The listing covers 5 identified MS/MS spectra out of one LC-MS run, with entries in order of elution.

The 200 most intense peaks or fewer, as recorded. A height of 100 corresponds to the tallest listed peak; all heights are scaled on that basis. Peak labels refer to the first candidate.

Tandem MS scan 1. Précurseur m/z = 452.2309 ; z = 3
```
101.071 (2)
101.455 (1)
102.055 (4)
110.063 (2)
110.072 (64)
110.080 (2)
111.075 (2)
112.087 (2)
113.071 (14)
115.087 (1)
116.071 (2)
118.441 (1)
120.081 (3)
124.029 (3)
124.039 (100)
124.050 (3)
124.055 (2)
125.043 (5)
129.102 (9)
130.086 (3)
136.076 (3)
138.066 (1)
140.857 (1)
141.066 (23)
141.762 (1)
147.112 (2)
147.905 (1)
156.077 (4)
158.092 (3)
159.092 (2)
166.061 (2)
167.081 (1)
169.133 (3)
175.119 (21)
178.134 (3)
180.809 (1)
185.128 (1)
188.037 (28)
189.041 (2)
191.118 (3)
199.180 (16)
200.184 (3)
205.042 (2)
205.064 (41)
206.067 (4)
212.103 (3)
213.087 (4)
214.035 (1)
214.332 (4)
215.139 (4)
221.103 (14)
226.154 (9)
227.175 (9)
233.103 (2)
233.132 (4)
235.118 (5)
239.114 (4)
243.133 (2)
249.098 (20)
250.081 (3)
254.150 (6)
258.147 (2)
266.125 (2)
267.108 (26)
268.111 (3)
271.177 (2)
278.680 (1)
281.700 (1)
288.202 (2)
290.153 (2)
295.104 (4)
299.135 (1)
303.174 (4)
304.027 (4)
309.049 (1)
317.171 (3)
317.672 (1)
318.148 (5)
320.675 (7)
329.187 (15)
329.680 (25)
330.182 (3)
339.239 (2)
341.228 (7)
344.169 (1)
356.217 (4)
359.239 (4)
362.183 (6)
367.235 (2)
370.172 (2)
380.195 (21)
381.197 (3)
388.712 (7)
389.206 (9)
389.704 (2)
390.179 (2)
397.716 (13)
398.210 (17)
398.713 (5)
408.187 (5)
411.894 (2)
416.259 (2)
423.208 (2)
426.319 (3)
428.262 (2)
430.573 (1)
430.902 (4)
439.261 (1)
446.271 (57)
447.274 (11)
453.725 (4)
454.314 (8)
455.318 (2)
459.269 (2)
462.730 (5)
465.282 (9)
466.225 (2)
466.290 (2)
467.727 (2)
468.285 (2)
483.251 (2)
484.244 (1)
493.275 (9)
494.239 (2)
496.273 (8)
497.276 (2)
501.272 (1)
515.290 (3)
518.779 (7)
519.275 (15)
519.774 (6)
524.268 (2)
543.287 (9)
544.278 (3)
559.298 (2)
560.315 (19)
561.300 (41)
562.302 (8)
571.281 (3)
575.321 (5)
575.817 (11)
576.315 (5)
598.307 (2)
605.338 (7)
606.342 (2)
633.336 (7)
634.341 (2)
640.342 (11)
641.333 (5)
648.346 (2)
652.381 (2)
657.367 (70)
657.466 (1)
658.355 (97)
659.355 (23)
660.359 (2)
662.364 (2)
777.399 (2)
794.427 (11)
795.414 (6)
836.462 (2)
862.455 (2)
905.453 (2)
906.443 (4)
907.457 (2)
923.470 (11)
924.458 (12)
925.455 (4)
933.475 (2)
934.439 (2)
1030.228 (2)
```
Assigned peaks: 175.119 -> y1, 288.202 -> y2, 359.239 -> y3, 446.271 -> y4, 561.300 -> y5, 658.355 -> y6, 329.680 -> y6^2, 795.414 -> y7, 398.210 -> y7^2, 924.458 -> y8, 462.730 -> y8^2, 519.275 -> y9^2, 575.817 -> y10^2, 205.064 -> b2, 318.148 -> b3, 158.092 -> y1-NH3, 271.177 -> y2-NH3, 341.228 -> y3-H2O, 428.262 -> y4-H2O, 543.287 -> y5-H2O, 544.278 -> y5-NH3, 640.342 -> y6-H2O, 641.333 -> y6-NH3, 320.675 -> y6-H2O^2, 777.399 -> y7-H2O, 389.206 -> y7-H2O^2, 906.443 -> y8-H2O, 141.066 -> b2-CH4SO, 254.150 -> b3-CH4SO, 367.235 -> b4-CH4SO, 496.273 -> b5-CH4SO, 633.336 -> b6-CH4SO, 290.153 -> a3, 430.902 -> prec-CH4SO^3, 185.128 -> AI internal, 199.180 -> II-CO internal, 213.087 -> PN(+0.98) internal, 215.139 -> IE-CO internal, 227.175 -> II internal, 235.118 -> HP internal, 239.114 -> EH-CO internal, 243.133 -> IE internal, 249.098 -> EH-H2O internal, 267.108 -> EH internal, 356.217 -> IIE internal, 362.183 -> IEH-H2O internal, 380.195 -> IEH internal, 484.244 -> PN(+0.98)SAI internal, 493.275 -> IIEH internal, 102.055 -> imm. E, 110.072 -> imm. H, 112.087 -> imm. R-NH3, 111.075 -> imm. H M+1, 200.184 -> II-CO internal M+1, 206.067 -> b2 M+1, 268.111 -> EH internal M+1, 330.182 -> y6^2 M+1, 381.197 -> IEH internal M+1, 389.704 -> y7-H2O^2 M+1, 398.713 -> y7^2 M+1, 447.274 -> y4 M+1, 497.276 -> b5-CH4SO M+1, 519.774 -> y9^2 M+1, 562.302 -> y5 M+1, 576.315 -> y10^2 M+1, 634.341 -> b6-CH4SO M+1, 659.355 -> y6 M+1, 660.359 -> y6 M+2, 925.455 -> y8 M+1
Proposed sequence: GM(+15.99)IIEHPN(+0.98)SAIR 95%

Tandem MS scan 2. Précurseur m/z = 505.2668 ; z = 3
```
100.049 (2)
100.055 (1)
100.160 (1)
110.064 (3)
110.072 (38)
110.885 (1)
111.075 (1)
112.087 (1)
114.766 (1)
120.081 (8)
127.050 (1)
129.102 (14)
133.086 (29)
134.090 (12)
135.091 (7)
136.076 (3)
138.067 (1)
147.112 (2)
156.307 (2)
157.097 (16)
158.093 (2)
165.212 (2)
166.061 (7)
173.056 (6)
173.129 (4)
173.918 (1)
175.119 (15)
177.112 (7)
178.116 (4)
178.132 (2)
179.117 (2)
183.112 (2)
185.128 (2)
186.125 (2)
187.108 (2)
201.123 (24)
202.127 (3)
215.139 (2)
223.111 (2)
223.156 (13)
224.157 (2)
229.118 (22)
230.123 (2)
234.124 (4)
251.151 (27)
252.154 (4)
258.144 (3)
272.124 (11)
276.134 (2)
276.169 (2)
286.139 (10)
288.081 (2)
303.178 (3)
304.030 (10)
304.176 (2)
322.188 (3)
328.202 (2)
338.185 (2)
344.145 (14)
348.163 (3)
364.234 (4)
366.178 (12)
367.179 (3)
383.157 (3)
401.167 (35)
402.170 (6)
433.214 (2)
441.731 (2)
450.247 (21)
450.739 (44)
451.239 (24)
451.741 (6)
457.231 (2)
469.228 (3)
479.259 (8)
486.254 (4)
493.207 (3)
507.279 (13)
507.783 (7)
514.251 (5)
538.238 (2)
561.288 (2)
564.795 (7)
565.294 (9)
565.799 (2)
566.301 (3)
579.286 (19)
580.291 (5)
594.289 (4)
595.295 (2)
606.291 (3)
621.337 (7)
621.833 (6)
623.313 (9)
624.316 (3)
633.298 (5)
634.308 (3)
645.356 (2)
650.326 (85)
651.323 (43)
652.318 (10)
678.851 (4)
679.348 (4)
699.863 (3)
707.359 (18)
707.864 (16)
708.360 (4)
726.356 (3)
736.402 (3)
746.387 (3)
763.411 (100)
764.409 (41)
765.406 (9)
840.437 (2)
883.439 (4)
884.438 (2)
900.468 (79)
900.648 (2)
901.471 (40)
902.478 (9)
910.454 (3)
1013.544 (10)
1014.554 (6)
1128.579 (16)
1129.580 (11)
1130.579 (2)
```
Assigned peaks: 175.119 -> y1, 303.178 -> y2, 450.247 -> y3, 579.286 -> y4, 650.326 -> y5, 763.411 -> y6, 900.468 -> y7, 450.739 -> y7^2, 1013.544 -> y8, 507.279 -> y8^2, 1128.579 -> y9, 564.795 -> y9^2, 621.337 -> y10^2, 678.851 -> y11^2, 707.359 -> y12^2, 157.097 -> b2, 272.124 -> b3, 158.093 -> y1-NH3, 633.298 -> y5-NH3, 746.387 -> y6-NH3, 883.439 -> y7-NH3, 441.731 -> y7-H2O^2, 129.102 -> a2, 173.056 -> GD internal, 185.128 -> LA internal, 201.123 -> DI-CO internal, 223.156 -> IH-CO internal, 229.118 -> DI internal, 251.151 -> IH internal, 276.134 -> FQ internal, 286.139 -> GDI internal, 322.188 -> HLA internal, 344.145 -> DID internal, 364.234 -> IHL internal, 366.178 -> DIH internal, 401.167 -> GDID internal, 457.231 -> DIDI internal, 479.259 -> IDIH internal, 110.072 -> imm. H, 112.087 -> imm. R-NH3, 120.081 -> imm. F, 111.075 -> imm. H M+1, 202.127 -> DI-CO internal M+1, 224.157 -> IH-CO internal M+1, 230.123 -> DI internal M+1, 252.154 -> IH internal M+1, 367.179 -> DIH internal M+1, 402.170 -> GDID internal M+1, 451.239 -> y7^2 M+1, 451.741 -> y7^2 M+2, 507.783 -> y8^2 M+1, 565.294 -> y9^2 M+1, 565.799 -> y9^2 M+2, 566.301 -> y9^2 M+3, 580.291 -> y4 M+1, 621.833 -> y10^2 M+1, 679.348 -> y11^2 M+1, 707.864 -> y12^2 M+1, 708.360 -> y12^2 M+2, 764.409 -> y6 M+1, 765.406 -> y6 M+2, 884.438 -> y7-NH3 M+1, 901.471 -> y7 M+1, 902.478 -> y7 M+2, 1014.554 -> y8 M+1, 1129.580 -> y9 M+1, 1130.579 -> y9 M+2
Proposed sequence: VGDIDIHLAEFQR at M+1 99%

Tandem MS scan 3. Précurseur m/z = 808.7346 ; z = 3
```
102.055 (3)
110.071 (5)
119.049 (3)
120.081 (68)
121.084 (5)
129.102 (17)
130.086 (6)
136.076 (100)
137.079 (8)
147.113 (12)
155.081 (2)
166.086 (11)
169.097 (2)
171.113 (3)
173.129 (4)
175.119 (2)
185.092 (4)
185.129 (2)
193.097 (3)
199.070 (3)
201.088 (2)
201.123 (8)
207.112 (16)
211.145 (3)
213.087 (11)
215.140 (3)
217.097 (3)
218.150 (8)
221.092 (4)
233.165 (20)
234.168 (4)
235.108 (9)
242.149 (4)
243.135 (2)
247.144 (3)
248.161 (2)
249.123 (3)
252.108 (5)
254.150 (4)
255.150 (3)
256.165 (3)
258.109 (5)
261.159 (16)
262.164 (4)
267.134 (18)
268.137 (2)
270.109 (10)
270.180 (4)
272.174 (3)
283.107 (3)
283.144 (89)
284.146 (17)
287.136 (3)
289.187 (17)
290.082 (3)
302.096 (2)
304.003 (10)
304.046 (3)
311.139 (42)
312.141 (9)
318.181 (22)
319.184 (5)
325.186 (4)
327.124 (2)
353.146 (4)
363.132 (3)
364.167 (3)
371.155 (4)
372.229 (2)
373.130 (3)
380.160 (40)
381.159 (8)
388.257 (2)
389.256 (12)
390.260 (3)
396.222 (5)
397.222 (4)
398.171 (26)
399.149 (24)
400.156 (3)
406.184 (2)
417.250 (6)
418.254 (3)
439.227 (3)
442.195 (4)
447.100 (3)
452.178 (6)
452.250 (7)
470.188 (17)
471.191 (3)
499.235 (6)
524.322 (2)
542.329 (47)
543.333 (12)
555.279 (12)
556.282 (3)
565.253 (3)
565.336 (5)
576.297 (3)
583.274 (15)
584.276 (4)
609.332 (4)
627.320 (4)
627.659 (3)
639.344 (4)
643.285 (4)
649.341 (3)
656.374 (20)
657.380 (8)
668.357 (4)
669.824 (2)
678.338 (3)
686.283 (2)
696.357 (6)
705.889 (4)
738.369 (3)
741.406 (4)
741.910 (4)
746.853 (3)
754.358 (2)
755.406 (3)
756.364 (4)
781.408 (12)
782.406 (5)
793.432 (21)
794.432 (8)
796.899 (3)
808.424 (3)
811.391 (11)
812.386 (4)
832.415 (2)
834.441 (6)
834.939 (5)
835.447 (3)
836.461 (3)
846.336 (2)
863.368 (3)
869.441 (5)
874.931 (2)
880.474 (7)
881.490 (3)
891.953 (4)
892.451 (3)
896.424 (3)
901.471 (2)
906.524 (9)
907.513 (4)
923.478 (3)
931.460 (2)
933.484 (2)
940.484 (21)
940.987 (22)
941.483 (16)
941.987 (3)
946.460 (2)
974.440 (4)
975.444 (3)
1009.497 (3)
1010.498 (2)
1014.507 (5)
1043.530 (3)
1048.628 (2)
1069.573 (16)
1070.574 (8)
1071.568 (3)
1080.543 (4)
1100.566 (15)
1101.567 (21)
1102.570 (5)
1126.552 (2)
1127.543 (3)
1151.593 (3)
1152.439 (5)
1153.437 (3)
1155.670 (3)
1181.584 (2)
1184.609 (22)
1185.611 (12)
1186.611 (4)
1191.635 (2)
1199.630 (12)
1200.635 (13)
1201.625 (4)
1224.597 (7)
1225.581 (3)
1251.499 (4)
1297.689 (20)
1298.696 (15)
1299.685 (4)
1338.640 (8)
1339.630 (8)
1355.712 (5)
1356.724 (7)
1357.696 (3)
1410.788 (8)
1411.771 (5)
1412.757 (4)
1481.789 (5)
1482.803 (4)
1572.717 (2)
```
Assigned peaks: 147.113 -> y1, 218.150 -> y2, 289.187 -> y3, 388.257 -> y4, 542.329 -> y6, 656.374 -> y7, 793.432 -> y8, 906.524 -> y9, 1069.573 -> y10, 1184.609 -> y11, 1297.689 -> y12, 705.889 -> y13^2, 741.406 -> y14^2, 834.441 -> y16^2, 891.953 -> y17^2, 940.484 -> y18^2, 311.139 -> b2, 398.171 -> b3, 129.102 -> y1-H2O, 130.086 -> y1-NH3, 201.123 -> y2-NH3, 639.344 -> y7-NH3, 380.160 -> b3-H2O, 283.144 -> a2, 155.081 -> PG internal, 171.113 -> VA internal, 185.092 -> PN(+0.98)-CO internal, 185.129 -> AL internal, 201.088 -> EA internal, 207.112 -> FS-CO internal, 213.087 -> PN(+0.98) internal, 217.097 -> FS-H2O internal, 235.108 -> FS internal, 242.149 -> VAA internal, 252.108 -> HN internal, 254.150 -> PGV internal, 258.109 -> GEA internal, 270.109 -> PN(+0.98)G internal, 302.096 -> N(+0.98)GE internal, 325.186 -> PGVA internal, 396.222 -> PGVAA internal, 399.149 -> PN(+0.98)GE internal, 406.184 -> HNPG internal, 470.188 -> PN(+0.98)GEA internal, 583.274 -> PN(+0.98)GEAL internal, 102.055 -> imm. E, 110.071 -> imm. H, 120.081 -> imm. F, 136.076 -> imm. Y, 121.084 -> imm. F M+1, 137.079 -> imm. Y M+1, 284.146 -> a2 M+1, 312.141 -> b2 M+1, 400.156 -> PN(+0.98)GE internal M+1, 471.191 -> PN(+0.98)GEA internal M+1, 543.333 -> y6 M+1, 584.276 -> PN(+0.98)GEAL internal M+1, 657.380 -> y7 M+1, 741.910 -> y14^2 M+1, 794.432 -> y8 M+1, 834.939 -> y16^2 M+1, 835.447 -> y16^2 M+2, 892.451 -> y17^2 M+1, 940.987 -> y18^2 M+1, 941.483 -> y18^2 M+2, 941.987 -> y18^2 M+3, 1070.574 -> y10 M+1, 1071.568 -> y10 M+2, 1185.611 -> y11 M+1, 1186.611 -> y11 M+2, 1298.696 -> y12 M+1
Proposed sequence: YFSFPN(+0.98)GEALLDYLHNPGVAAK 90%

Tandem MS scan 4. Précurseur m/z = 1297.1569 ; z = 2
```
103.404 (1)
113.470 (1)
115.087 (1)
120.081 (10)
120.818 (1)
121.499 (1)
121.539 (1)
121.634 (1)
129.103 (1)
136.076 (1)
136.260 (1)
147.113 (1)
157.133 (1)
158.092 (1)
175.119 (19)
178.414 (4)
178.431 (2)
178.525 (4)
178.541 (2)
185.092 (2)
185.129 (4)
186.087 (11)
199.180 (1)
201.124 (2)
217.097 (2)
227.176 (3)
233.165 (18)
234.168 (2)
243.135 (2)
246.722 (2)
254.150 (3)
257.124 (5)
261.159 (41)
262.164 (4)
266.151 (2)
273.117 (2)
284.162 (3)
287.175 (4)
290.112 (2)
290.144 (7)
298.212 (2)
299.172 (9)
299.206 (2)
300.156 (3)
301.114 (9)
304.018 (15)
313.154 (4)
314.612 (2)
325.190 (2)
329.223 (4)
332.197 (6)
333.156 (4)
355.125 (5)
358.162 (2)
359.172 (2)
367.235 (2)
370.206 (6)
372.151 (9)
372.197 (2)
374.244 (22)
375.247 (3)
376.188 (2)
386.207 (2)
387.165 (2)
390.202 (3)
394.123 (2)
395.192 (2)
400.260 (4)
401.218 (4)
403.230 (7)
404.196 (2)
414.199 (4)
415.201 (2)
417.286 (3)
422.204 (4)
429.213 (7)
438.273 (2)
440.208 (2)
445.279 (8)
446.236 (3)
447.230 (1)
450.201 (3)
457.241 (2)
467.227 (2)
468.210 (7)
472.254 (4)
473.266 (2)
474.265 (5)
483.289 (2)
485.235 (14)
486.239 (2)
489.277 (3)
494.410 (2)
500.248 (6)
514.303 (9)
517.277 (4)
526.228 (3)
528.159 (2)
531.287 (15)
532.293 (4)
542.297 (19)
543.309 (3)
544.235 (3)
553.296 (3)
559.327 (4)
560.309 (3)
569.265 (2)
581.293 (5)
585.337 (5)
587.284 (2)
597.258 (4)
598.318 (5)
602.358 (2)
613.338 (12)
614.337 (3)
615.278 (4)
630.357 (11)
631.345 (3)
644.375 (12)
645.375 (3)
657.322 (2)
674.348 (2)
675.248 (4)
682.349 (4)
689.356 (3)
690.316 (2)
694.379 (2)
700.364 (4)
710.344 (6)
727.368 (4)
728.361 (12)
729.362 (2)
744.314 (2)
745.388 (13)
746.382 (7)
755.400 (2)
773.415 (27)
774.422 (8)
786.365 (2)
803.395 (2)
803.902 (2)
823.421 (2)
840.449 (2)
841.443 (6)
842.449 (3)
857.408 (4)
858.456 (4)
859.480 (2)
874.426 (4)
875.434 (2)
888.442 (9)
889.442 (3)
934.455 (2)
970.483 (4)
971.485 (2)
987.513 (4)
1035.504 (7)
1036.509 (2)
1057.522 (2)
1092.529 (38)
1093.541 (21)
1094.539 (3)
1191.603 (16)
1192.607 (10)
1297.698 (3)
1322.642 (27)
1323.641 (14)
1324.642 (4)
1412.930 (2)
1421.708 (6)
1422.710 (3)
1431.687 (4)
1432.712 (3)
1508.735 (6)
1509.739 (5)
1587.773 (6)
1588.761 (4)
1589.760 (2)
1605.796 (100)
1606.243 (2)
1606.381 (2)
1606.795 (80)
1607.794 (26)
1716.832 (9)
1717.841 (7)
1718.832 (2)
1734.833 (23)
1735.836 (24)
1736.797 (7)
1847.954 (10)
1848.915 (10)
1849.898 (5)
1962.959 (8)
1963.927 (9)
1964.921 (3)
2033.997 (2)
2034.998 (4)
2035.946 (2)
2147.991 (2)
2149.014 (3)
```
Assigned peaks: 175.119 -> y1, 290.144 -> y2, 403.230 -> y3, 474.265 -> y4, 531.287 -> y5, 644.375 -> y6, 773.415 -> y7, 888.442 -> y8, 1035.504 -> y9, 1092.529 -> y10, 1191.603 -> y11, 1322.642 -> y12, 1421.708 -> y13, 1508.735 -> y14, 1605.796 -> y15, 803.395 -> y15^2, 1734.833 -> y16, 1962.959 -> y18, 2033.997 -> y19, 261.159 -> b2, 374.244 -> b3, 445.279 -> b4, 559.327 -> b5, 630.357 -> b6, 745.388 -> b7, 987.513 -> b9, 158.092 -> y1-NH3, 273.117 -> y2-NH3, 386.207 -> y3-NH3, 457.241 -> y4-NH3, 755.400 -> y7-H2O, 1587.773 -> y15-H2O, 1716.832 -> y16-H2O, 542.297 -> b5-NH3, 613.338 -> b6-NH3, 727.368 -> b7-H2O, 728.361 -> b7-NH3, 840.449 -> b8-H2O, 841.443 -> b8-NH3, 970.483 -> b9-NH3, 233.165 -> a2, 417.286 -> a4, 157.133 -> LA-CO internal, 185.092 -> PS internal, 185.129 -> LA internal, 186.087 -> AN internal, 199.180 -> LL-CO internal, 227.176 -> LL internal, 243.135 -> IE internal, 257.124 -> ANA internal, 266.151 -> PSV-H2O internal, 284.162 -> PSV internal, 298.212 -> LLA internal, 299.172 -> LAN internal, 300.156 -> ADI internal, 301.114 -> NAD internal, 358.162 -> DIE internal, 370.206 -> LANA internal, 372.151 -> ANAD internal, 414.199 -> NADI internal, 415.201 -> PSVM internal, 120.081 -> imm. F, 234.168 -> a2 M+1, 262.164 -> b2 M+1, 375.247 -> b3 M+1, 532.293 -> y5 M+1, 614.337 -> b6-NH3 M+1, 645.375 -> y6 M+1, 729.362 -> b7-NH3 M+1, 774.422 -> y7 M+1, 803.902 -> y15^2 M+1, 842.449 -> b8-NH3 M+1, 889.442 -> y8 M+1, 971.485 -> b9-NH3 M+1, 1036.509 -> y9 M+1, 1093.541 -> y10 M+1, 1094.539 -> y10 M+2, 1192.607 -> y11 M+1, 1323.641 -> y12 M+1, 1324.642 -> y12 M+2, 1422.710 -> y13 M+1, 1509.739 -> y14 M+1, 1606.795 -> y15 M+1, 1607.794 -> y15 M+2, 1717.841 -> y16-H2O M+1, 1718.832 -> y16-H2O M+2, 1735.836 -> y16 M+1, 2034.998 -> y19 M+1
Proposed sequence: FLLANADIEPSVMVGFDELGAIDR at M+1 99%

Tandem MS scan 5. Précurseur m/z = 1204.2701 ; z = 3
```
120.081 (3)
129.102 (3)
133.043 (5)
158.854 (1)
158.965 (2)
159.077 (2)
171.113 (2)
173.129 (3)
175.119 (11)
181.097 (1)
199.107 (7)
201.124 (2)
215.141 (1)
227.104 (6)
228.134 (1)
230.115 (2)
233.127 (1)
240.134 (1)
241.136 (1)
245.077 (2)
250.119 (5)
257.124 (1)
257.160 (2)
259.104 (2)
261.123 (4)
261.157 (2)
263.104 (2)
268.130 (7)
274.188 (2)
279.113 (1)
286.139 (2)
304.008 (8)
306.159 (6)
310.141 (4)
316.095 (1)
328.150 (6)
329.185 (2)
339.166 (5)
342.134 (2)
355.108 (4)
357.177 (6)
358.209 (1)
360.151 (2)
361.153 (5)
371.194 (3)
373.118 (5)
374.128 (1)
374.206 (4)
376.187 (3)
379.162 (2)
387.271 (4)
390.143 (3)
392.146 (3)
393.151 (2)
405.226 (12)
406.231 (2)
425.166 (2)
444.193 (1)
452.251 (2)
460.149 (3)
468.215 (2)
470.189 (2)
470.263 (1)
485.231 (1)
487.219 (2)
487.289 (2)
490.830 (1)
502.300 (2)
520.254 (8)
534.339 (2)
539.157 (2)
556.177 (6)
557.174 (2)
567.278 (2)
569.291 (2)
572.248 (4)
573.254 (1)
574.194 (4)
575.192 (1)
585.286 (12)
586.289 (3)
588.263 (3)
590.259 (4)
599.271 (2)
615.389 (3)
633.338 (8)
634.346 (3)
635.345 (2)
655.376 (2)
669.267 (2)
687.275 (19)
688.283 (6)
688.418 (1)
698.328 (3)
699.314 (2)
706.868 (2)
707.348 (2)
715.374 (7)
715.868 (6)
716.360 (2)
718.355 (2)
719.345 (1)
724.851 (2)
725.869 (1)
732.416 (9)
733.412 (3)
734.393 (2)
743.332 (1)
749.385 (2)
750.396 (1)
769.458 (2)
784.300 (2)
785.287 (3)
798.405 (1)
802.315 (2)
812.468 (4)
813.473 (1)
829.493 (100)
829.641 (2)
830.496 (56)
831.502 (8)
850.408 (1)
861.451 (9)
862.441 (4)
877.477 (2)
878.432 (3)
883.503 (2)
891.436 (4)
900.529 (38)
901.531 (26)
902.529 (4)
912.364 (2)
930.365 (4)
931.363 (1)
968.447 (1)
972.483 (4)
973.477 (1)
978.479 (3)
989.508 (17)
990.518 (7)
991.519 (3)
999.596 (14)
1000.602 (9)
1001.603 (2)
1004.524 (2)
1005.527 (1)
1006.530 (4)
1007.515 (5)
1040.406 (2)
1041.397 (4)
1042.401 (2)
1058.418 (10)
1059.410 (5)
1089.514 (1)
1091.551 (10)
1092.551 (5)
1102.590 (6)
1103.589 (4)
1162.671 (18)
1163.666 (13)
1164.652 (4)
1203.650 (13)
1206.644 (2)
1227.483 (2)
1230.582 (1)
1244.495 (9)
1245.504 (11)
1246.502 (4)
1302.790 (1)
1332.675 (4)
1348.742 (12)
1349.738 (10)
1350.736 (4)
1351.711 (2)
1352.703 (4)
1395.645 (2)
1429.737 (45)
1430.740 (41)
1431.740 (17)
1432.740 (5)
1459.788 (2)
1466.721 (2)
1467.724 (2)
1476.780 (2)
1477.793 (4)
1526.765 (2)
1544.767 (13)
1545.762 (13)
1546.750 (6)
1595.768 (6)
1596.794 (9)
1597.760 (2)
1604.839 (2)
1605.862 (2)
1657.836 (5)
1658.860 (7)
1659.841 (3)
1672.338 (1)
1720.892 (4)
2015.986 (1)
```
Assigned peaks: 175.119 -> y1, 306.159 -> y2, 405.226 -> y3, 520.254 -> y4, 633.338 -> y5, 732.416 -> y6, 861.451 -> y7, 989.508 -> y8, 1102.590 -> y9, 1332.675 -> y11, 1429.737 -> y12, 715.374 -> y12^2, 1544.767 -> y13, 1657.836 -> y14, 1007.515 -> y18^2, 201.124 -> b2, 361.153 -> b3, 590.259 -> b5, 718.355 -> b6, 978.479 -> b8, 1091.551 -> b9, 1351.711 -> b11, 1466.721 -> b12, 1595.768 -> b13, 798.405 -> b13^2, 972.483 -> y8-NH3, 706.868 -> y12-NH3^2, 1526.765 -> y13-H2O, 444.193 -> b4-H2O, 572.248 -> b5-H2O, 173.129 -> a2, 268.130 -> PTS-H2O internal, 286.139 -> PTS internal, 310.141 -> EPT-H2O internal, 328.150 -> EPT internal, 339.166 -> QEV-H2O internal, 357.177 -> QEV internal, 358.209 -> TQK internal, 371.194 -> IQE internal, 374.206 -> PYI internal, 376.187 -> LFD internal, 390.143 -> C(+57.02)TQ internal, 392.146 -> FDE internal, 470.263 -> IQEV internal, 487.289 -> PYIL internal, 502.300 -> KPYI internal, 569.291 -> PETIQ internal, 585.286 -> PTSALD internal, 749.385 -> PYILFD internal, 120.081 -> imm. F, 133.043 -> imm. C(cam), 393.151 -> FDE internal M+1, 406.231 -> y3 M+1, 573.254 -> b5-H2O M+1, 586.289 -> PTSALD internal M+1, 634.346 -> y5 M+1, 635.345 -> y5 M+2, 733.412 -> y6 M+1, 990.518 -> y8 M+1, 991.519 -> y8 M+2, 1092.551 -> b9 M+1, 1103.589 -> y9 M+1, 1352.703 -> b11 M+1, 1430.740 -> y12 M+1, 1431.740 -> y12 M+2, 1432.740 -> y12 M+3, 1467.724 -> b12 M+1, 1545.762 -> y13 M+1
Proposed sequence: SLC(+57.02)TQKPYILFDEPTSALDPETIQEVLDVMR at M+2 99%

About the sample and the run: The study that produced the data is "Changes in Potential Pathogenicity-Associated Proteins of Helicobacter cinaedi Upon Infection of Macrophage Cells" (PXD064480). The sample was prepared from Helicobacter cinaedi CCUG 18818 = ATCC BAA-847. Proteins were proteolysed with trypsin. Note that the instrument was Q Exactive HF.